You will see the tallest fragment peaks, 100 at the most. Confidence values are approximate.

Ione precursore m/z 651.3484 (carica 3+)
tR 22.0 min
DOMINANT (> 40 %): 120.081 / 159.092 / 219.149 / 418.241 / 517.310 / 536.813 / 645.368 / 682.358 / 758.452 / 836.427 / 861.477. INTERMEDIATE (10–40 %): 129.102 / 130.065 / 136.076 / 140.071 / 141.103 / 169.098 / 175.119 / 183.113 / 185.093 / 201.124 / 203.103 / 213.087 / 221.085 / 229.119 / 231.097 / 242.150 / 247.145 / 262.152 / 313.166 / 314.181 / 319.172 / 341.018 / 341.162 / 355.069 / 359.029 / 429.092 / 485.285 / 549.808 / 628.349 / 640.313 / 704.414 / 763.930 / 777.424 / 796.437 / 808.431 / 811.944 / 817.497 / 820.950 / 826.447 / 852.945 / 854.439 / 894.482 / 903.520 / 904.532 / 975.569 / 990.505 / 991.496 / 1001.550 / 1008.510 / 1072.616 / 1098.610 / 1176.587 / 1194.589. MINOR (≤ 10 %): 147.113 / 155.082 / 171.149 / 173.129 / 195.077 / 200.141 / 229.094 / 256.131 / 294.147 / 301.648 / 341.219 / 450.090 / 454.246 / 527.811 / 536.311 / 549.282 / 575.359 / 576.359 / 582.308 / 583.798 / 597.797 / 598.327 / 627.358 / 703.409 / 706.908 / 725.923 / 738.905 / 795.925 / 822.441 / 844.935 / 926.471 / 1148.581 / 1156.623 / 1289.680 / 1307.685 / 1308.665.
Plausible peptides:
1) ETVGDRPVPGWLQVVGSR (confidence 0.99)
Precursor mass error: -2.1 ppm | Matched intensity: 54% | Bonds covered: 13 of 17 | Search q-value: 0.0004 | Order not shown by the fragments: E1-T2, G4-D5, R6-V8
Labelled peaks: 175.119 is y1, 262.152 is y2, 319.172 is y3, 418.241 is y4, 517.310 is y5, 645.368 is y6, 758.452 is y7, 1001.550 is y9, 1098.610 is y10, 549.808 is y10++, 725.923 is y13++, 811.944 is y15++, 861.477 is y16++, 231.097 is b2, 854.439 is b8, 1008.510 is b10, 1194.589 is b11, 597.797 is b11++, 1307.685 is b12, 627.358 is y6-H2O, 628.349 is y6-NH3, 314.181 is y6-H2O++, 213.087 is b2-H2O, 640.313 is b6-H2O, 836.427 is b8-H2O, 990.505 is b10-H2O, 991.496 is b10-NH3, 1176.587 is b11-H2O, 1289.680 is b12-H2O, 808.431 is b15-H2O++, 203.103 is a2, 826.447 is a8, 155.082 is int(PG), 173.129 is int(TV-CO), 183.113 is int(TV-H2O), 201.124 is int(TV), 242.150 is int(LQ), 341.162 is int(PGW), 341.219 is int(LQV), 454.246 is int(PGWL), 582.308 is int(PGWLQ), 159.092 is W immonium

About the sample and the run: Protease for the digest: trypsin. Instrument: Q Exactive HF, HCD.